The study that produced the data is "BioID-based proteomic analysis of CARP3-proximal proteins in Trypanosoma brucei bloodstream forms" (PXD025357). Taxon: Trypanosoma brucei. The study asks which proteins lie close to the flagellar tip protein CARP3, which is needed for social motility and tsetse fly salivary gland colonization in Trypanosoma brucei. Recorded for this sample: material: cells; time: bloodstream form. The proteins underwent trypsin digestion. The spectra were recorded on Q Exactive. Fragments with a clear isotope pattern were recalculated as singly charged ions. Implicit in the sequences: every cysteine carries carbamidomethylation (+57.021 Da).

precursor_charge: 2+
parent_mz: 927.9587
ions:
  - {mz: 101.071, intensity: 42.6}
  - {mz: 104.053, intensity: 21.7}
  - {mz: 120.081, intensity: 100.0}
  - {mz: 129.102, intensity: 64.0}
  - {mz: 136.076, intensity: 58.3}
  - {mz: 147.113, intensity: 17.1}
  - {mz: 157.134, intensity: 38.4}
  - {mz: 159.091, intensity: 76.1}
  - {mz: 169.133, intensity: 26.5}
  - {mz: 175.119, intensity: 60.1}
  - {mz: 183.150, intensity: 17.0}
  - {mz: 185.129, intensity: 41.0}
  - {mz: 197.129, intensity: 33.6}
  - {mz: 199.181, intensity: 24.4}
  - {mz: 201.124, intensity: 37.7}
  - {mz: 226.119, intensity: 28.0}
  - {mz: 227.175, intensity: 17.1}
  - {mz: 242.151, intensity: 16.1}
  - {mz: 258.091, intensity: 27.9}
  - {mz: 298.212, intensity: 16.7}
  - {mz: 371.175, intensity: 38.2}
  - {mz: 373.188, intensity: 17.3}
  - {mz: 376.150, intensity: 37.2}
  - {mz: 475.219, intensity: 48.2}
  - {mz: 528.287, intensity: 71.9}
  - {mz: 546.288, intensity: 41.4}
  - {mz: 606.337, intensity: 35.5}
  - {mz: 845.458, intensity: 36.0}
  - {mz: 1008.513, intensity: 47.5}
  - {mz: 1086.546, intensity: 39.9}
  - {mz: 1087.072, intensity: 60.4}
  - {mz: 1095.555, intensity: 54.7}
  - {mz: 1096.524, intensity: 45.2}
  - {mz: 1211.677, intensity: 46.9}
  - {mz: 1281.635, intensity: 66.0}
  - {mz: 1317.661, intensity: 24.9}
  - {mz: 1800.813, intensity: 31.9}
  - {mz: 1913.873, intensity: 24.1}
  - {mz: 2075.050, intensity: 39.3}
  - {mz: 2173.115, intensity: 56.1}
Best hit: VPYDVWSYGFIPQAGR (99%)
Modifications: none | Molecular formula: C89H123N21O23 | Mass error: -3.9 ppm | Intensity explained: 49% | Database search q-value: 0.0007 | From protein: 2-methoxy-6-polyprenyl-1,4-benzoquinol methylase, mitochondrial (Tb11.01.2280, Q383M8) | Location: 188-203 | Organism: Trypanosoma brucei | Observed mass: 1853.903 Da
Annotation: {"y1 +R": 175.119, "y5": 528.287, "y8 +GFI": 845.458, "y9 +Y": 1008.513, "y10 +S": 1095.555, "y11 +W": 1281.635, "b2 +VP": 197.129, "b4 +YD": 475.219, "a2": 169.133, "PQ internal": 226.119, "VWS internal": 373.188, "PYD internal": 376.150, "immonium Q": 101.071, "immonium F": 120.081, "immonium Y": 136.076, "immonium W": 159.091}